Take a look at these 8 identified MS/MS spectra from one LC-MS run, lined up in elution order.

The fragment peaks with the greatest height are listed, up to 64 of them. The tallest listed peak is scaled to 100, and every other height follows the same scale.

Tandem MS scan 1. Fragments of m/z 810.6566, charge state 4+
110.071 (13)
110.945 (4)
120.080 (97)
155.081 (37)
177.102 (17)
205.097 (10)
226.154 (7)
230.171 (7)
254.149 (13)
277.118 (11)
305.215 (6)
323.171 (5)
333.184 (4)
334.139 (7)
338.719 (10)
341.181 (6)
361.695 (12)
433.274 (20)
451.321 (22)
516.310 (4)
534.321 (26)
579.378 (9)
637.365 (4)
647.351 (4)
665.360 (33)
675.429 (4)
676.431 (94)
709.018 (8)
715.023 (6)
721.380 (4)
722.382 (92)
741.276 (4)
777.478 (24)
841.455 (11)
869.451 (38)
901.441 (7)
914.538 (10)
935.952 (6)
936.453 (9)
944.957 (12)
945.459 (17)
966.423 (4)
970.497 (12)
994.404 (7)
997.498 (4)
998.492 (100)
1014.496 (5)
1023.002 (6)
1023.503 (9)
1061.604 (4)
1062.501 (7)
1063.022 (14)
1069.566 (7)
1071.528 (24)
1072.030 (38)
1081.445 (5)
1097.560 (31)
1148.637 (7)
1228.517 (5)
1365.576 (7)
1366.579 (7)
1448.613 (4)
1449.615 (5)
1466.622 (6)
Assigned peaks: 451.321 y1 +K(tmtpro), 579.378 y2 +Q, 676.431 y3 +P, 338.719 y3++, 777.478 y4 +T, 914.538 y5 +H, 1061.604 y6 +F, 1148.637 y7 +S, 901.441 y13++, 944.957 y14++ +S, 1023.002 y16++ +GV, 1071.528 y17++ +P, 433.274 b1 +(tmtpro)-Q, 534.321 b2 +T, 665.360 b3 +M, 722.382 b4 +G, 869.451 b5 +F, 998.492 b6 +E, 1097.560 b7 +V, 935.952 y14-H2O++, 936.453 y14-NH3++, 1014.496 y16-NH3++, 1063.022 y17-NH3++, 516.310 b2-H2O, 647.351 b3-H2O, 637.365 a3, 841.455 a5, 970.497 a6, 1069.566 a7, 155.081 int(PG), 177.102 int(GF-CO), 205.097 int(GF), 254.149 int(VPG), 277.118 int(FE), 334.139 int(GFE), 341.181 int(PGVS), 110.071 H immonium, 120.080 F immonium, 305.215 tag ion, 945.459 y14++ iso1, 1023.503 y16++ iso1, 1072.030 y17++ iso1
Assignment: (tmtpro)-QTMGFEVPGVSSEENGHSFHTPQK(tmtpro) via the M+1 peak
Match confidence: 0.98
Runners-up: nothing close
Chemical formula: C129[13C]14H218N34[15N]4O45S; Share of listed intensity explained: 88%; Bond coverage: 17 of 23; Source protein: HBS1-like protein (HBS1L, Q9Y450)

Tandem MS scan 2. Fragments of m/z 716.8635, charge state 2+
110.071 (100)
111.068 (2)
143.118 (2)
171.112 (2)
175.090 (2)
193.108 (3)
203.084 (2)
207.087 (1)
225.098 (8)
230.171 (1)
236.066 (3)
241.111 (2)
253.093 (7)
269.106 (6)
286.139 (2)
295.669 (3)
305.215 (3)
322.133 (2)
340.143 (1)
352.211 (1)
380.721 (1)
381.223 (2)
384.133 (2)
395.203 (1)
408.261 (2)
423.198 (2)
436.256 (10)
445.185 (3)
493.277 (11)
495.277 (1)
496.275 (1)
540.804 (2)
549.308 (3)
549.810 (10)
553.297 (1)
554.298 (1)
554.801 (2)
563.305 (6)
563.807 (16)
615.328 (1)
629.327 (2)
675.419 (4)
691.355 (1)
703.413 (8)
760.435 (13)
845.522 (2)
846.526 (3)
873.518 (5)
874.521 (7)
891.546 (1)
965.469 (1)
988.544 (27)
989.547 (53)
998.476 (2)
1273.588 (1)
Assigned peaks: 445.185 y4, 436.256 b1 +(tmtpro)-M, 493.277 b2 +G, 703.413 b4 +PL, 760.435 b5 +G, 873.518 b6 +L, 988.544 b7 +D, 563.305 b8++ +H, 554.298 b8-H2O++, 408.261 a1, 675.419 a4, 845.522 a6, 143.118 int(LG-CO), 171.112 int(LG), 175.090 int(MA-CO), 203.084 int(MA), 225.098 int(DH-CO), 241.111 int(HM-CO), 253.093 int(DH), 269.106 int(HM), 286.139 int(GLD), 340.143 int(HMA), 384.133 int(DHM), 423.198 int(GLDH), 496.275 int(PLGLD), 110.071 H immonium, 305.215 tag ion, 554.801 b8-H2O++ iso1
Assignment: (tmtpro)-MGPLGLDHMAS
Match confidence: 0.99
Runners-up: nothing close
Chemical formula: C55[13C]7H102N14[15N]2O18S2; Error: -3.5 ppm; Share of listed intensity explained: 65%; Bond coverage: 7 of 10; Source protein: Heterogeneous nuclear ribonucleoprotein M (HNRNPM, P52272)

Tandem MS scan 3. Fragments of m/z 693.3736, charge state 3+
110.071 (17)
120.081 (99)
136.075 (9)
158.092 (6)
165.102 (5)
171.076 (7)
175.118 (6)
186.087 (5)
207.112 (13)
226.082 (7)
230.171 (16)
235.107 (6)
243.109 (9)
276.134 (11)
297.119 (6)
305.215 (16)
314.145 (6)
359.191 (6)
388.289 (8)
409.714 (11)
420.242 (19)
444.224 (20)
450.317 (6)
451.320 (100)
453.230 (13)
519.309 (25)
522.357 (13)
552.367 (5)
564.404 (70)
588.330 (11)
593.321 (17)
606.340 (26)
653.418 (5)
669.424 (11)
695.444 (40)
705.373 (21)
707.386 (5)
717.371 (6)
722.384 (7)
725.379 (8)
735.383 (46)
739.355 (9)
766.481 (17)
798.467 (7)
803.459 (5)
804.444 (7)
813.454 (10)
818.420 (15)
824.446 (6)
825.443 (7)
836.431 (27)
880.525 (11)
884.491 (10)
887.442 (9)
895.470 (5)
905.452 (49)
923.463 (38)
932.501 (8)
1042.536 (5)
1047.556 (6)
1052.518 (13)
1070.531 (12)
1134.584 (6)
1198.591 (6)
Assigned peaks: 451.320 y1 +K(tmtpro), 564.404 y2 +L, 695.444 y3 +M, 766.481 y4 +A, 880.525 y5 +N, 420.242 b1 +(tmtpro)-D, 519.309 b2 +V, 606.340 b3 +S, 735.383 b4 +E, 836.431 b5 +T, 923.463 b6 +S, 1070.531 b7 +F, 1198.591 b8 +Q, 588.330 b3-H2O, 717.371 b4-H2O, 818.420 b5-H2O, 905.452 b6-H2O, 1052.518 b7-H2O, 707.386 a4, 895.470 a6, 1042.536 a7, 158.092 int(NA-CO), 186.087 int(NA), 207.112 int(SF-CO), 235.107 int(SF), 243.109 int(QN), 276.134 int(FQ), 314.145 int(QNA), 120.081 F immonium, 305.215 tag ion
Assignment: (tmtpro)-DVSETSFQNAMLK(tmtpro)
Match confidence: 0.99
Runners-up: nothing close
Chemical formula: C78[13C]14H150N18[15N]4O29S; Error: -1.0 ppm; Share of listed intensity explained: 70%; Bond coverage: 12 of 12; Source protein: E3 ubiquitin-protein ligase listerin (LTN1, O94822)

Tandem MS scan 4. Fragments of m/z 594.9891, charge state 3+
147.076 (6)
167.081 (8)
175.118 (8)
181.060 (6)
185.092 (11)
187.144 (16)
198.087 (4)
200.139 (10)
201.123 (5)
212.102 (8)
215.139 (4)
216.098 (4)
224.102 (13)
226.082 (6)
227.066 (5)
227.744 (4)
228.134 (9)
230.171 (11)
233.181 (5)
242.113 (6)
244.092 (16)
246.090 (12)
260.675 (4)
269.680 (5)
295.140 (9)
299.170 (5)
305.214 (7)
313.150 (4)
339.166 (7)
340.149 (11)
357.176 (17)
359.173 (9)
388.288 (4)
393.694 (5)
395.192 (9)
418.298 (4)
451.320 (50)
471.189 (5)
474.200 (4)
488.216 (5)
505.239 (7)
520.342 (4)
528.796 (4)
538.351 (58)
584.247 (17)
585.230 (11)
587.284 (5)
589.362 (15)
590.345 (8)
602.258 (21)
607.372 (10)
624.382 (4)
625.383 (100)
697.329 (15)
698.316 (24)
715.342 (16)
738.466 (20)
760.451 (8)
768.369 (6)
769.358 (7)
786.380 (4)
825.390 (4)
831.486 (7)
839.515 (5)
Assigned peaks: 451.320 y1 +K(tmtpro), 538.351 y2 +S, 269.680 y2++, 625.383 y3 +S, 738.466 y4 +L, 839.515 y5 +T, 244.092 b2 +QD, 357.176 b3 +L, 488.216 b4 +M, 602.258 b5 +N, 715.342 b6 +I, 786.380 b7 +A, 520.342 y2-H2O, 260.675 y2-H2O++, 607.372 y3-H2O, 226.082 b2-H2O, 227.066 b2-NH3, 339.166 b3-H2O, 340.149 b3-NH3, 471.189 b4-NH3, 584.247 b5-H2O, 585.230 b5-NH3, 697.329 b6-H2O, 698.316 b6-NH3, 768.369 b7-H2O, 769.358 b7-NH3, 825.390 b8-H2O, 216.098 a2, 187.144 int(TL-CO), 200.139 int(NI-CO), 201.123 int(LS), 215.139 int(TL), 228.134 int(NI), 246.090 int(MN), 299.170 int(NIA), 359.173 int(LMN), 474.200 int(DLMN), 305.214 tag ion
Assignment: QDLMNIAGTTLSSK(tmtpro)
Match confidence: 0.99
Runners-up: nothing close
Chemical formula: C69[13C]7H132N18[15N]2O26S; Error: -3.5 ppm; Share of listed intensity explained: 75%; Bond coverage: 11 of 13; Source protein: T-complex protein 1 subunit beta (CCT2, P78371)

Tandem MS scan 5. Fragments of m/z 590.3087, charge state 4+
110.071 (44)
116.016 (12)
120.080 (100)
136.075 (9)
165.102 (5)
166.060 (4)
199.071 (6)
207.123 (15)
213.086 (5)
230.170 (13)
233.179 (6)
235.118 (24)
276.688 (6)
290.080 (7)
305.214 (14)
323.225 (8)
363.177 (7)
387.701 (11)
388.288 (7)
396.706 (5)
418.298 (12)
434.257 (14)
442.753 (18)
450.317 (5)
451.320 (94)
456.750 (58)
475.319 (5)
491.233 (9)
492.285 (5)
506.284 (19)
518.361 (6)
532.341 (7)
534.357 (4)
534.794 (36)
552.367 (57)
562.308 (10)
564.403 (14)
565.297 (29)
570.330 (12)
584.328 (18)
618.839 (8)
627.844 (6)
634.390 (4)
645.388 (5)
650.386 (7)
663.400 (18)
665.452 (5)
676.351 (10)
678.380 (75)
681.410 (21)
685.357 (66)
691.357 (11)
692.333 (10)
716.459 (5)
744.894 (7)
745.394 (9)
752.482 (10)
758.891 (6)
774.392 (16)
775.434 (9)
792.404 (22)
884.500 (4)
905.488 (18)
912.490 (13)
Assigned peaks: 451.320 y1 +K(tmtpro), 552.367 y2 +T, 276.688 y2++, 681.410 y3 +E, 434.257 b1 +(tmtpro)-E, 565.297 b2 +M, 678.380 b3 +L, 775.434 b4 +P, 912.490 b5 +H, 456.750 b5++, 506.284 b6++ +V, 534.794 b7++ +G, 584.328 b8++ +V, 627.844 b9++ +S, 685.357 b10++ +D, 758.891 b11++ +F, 534.357 y2-H2O, 663.400 y3-H2O, 618.839 b9-H2O++, 676.351 b10-H2O++, 650.386 a3, 884.500 a5, 207.123 int(PH-CO), 235.118 int(PH), 290.080 int(C(cam)E), 110.071 H immonium, 120.080 F immonium, 305.214 tag ion
Assignment: (tmtpro)-EMLPHVGVSDFC(cam)ETK(tmtpro) via the M+1 peak
Match confidence: 0.99
Runners-up: nothing close
Chemical formula: C91[13C]14H167N21[15N]4O31S2; Share of listed intensity explained: 71%; Bond coverage: 14 of 14; Source protein: DNA-directed RNA polymerase II subunit RPB2 (POLR2B, P30876)

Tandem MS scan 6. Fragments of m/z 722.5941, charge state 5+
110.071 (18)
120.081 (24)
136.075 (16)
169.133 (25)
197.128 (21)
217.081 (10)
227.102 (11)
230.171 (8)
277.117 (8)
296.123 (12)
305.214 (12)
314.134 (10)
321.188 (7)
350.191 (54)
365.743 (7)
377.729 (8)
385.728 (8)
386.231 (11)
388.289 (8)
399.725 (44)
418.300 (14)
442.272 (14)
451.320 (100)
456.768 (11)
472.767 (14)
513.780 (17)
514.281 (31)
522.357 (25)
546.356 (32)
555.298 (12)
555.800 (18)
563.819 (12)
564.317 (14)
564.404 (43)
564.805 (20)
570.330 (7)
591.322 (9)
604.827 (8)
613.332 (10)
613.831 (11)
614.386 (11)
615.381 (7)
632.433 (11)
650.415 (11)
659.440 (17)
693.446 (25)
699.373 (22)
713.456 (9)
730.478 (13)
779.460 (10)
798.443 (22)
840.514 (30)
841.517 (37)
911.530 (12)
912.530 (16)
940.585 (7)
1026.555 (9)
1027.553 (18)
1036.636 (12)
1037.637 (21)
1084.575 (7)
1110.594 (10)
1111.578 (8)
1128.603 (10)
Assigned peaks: 451.320 y1 +K(tmtpro), 522.357 y2 +A, 650.415 y3 +Q, 779.460 y4 +E, 418.300 b1 +(tmtpro)-I, 546.356 b2 +Q, 659.440 b3 +I, 730.478 b4 +A, 713.456 b4-NH3, 296.123 int(PES-H2O), 314.134 int(PES), 305.214 tag ion
Assignment: (tmtpro)-IQIASESSGIPERPC(cam)VLTGTPESIEQAK(tmtpro) via the M+3 peak
Match confidence: 0.90
Runners-up: nothing close
Chemical formula: C143[13C]14H263N37[15N]4O52S; Share of listed intensity explained: 24%; Bond coverage: 8 of 27; Source protein: Far upstream element-binding protein 3 (FUBP3, Q96I24)

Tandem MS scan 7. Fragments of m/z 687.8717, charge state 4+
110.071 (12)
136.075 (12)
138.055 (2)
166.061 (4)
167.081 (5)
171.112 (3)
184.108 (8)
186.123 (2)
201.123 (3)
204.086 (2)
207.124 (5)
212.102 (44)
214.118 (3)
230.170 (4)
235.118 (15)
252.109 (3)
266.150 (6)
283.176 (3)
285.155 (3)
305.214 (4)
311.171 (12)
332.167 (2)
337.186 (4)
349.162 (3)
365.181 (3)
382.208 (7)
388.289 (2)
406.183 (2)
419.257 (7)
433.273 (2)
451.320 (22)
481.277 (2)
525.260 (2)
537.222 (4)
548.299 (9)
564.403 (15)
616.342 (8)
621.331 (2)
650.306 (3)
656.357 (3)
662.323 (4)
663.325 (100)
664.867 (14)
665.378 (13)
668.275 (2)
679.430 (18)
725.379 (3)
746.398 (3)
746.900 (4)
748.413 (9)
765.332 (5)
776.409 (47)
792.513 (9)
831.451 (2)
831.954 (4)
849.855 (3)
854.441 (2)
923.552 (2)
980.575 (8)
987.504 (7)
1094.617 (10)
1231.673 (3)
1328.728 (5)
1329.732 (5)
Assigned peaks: 451.320 y1 +K(tmtpro), 564.403 y2 +L, 679.430 y3 +D, 792.513 y4 +I, 923.552 y5 +M, 980.575 y6 +G, 1094.617 y7 +N, 1231.673 y8 +H, 616.342 y8++, 1328.728 y9 +P, 664.867 y9++, 746.398 y10++ +Y, 831.451 y12++ +AV, 419.257 b1 +(tmtpro)-N, 548.299 b2 +E, 663.325 b3 +D, 776.409 b4 +I, 987.504 b6 +PN, 656.357 y9-NH3++, 748.413 a4, 171.112 int(VA), 184.108 int(PN-CO), 186.123 int(NV-CO), 207.124 int(PH-CO), 212.102 int(PN), 214.118 int(NV), 235.118 int(PH), 252.109 int(HN), 285.155 int(NVA), 311.171 int(PNV), 349.162 int(PHN), 382.208 int(PNVA), 406.183 int(PHNG), 481.277 int(PNVAV), 537.222 int(PHNGM), 650.306 int(PHNGMI), 110.071 H immonium, 136.075 Y immonium, 305.214 tag ion, 746.900 y10++ iso1, 831.954 y12++ iso1, 1329.732 y9 iso1
Assignment: (tmtpro)-NEDIPNVAVYPHNGMIDLK(tmtpro) via the M+1 peak
Match confidence: 0.99
Runners-up: nothing close
Chemical formula: C110[13C]14H197N27[15N]4O36S; Share of listed intensity explained: 85%; Bond coverage: 16 of 18; Source protein: Sodium/potassium-transporting ATPase subunit beta-3 (ATP1B3, P54709)

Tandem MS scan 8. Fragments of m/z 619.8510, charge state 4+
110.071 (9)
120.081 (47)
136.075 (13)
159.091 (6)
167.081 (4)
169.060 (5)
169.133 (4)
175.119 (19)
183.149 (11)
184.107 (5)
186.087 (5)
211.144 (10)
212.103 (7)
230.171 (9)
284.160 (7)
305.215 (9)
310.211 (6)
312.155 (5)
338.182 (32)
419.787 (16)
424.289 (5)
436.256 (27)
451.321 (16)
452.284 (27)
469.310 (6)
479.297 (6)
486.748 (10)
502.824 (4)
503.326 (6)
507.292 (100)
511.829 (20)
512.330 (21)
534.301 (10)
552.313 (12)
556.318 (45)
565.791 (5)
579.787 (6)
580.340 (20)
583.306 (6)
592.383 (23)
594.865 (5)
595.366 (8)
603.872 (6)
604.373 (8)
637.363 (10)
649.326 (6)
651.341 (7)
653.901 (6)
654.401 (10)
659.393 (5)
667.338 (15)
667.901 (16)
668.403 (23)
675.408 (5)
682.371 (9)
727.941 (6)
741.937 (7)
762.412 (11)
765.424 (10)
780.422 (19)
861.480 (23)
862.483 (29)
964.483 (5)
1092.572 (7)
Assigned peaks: 175.119 y1 +R, 338.182 y2 +Y, 651.341 y5 +VVD, 861.480 y7 +PL, 419.787 b2++ +(tmtpro)-TK(tmtpro), 511.829 b4++ +PS, 603.872 b6++ +PS, 667.901 b7++ +Q, 502.824 b4-H2O++, 594.865 b6-H2O++, 595.366 b6-NH3++, 659.393 b7-NH3++, 310.211 int(PLV), 120.081 F immonium, 136.075 Y immonium, 305.215 tag ion, 503.326 b4-H2O++ iso1, 512.330 b4++ iso1, 604.373 b6++ iso1, 668.403 b7++ iso1, 862.483 y7 iso1
Assignment: (tmtpro)-TK(tmtpro)PSPSQFMPLVVDYR via the M+3 peak
Match confidence: 0.99
Runners-up: nothing close
Chemical formula: C101[13C]14H183N23[15N]4O30S; Share of listed intensity explained: 38%; Bond coverage: 8 of 15; Source protein: Polyribonucleotide nucleotidyltransferase 1, mitochondrial (PNPT1, Q8TCS8)

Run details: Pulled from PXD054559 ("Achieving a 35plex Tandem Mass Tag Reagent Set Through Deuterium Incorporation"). Sample from Homo sapiens. The sample: material: cells. Enzyme: trypsin. For these spectra the fragmentation method was HCD.